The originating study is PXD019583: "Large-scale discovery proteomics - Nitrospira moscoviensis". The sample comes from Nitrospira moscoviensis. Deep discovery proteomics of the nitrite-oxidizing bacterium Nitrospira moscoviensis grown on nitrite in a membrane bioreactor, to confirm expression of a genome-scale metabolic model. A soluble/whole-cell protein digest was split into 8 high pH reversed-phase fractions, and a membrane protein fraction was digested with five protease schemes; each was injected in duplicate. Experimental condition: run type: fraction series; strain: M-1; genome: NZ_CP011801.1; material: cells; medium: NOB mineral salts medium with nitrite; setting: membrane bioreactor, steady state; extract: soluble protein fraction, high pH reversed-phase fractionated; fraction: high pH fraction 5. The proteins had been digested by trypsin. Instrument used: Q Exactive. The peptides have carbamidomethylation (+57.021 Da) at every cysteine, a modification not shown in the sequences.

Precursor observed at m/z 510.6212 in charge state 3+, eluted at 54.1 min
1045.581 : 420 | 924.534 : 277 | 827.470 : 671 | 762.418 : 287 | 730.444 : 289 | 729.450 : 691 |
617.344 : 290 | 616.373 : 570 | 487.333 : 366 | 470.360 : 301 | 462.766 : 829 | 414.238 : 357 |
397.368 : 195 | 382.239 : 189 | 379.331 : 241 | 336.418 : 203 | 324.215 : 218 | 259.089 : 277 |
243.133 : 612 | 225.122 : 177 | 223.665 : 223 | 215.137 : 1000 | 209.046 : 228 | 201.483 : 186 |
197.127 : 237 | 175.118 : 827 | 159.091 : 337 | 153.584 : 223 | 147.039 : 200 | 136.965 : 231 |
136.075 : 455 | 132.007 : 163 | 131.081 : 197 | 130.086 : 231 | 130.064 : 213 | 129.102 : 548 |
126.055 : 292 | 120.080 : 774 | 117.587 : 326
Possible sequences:
1. IEELSTQLEALKR | 99%
Precursor mass error: -2.8 ppm | Intensity explained: 32% | Bonds covered: 6 of 12 | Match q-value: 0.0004 | Source protein: Outer membrane lipoprotein BamD-like domain-containing protein (NITMOv2_2231, A0A0K2GDF4) | Species: Nitrospira moscoviensis | Neutral mass: 1528.842 Da
Assigned peaks: 175.12 y1; 215.14 a2; 225.12 b2-H2O; 243.13 b2; 487.33 y4; 616.37 y5; 729.45 y6; 1045.58 y9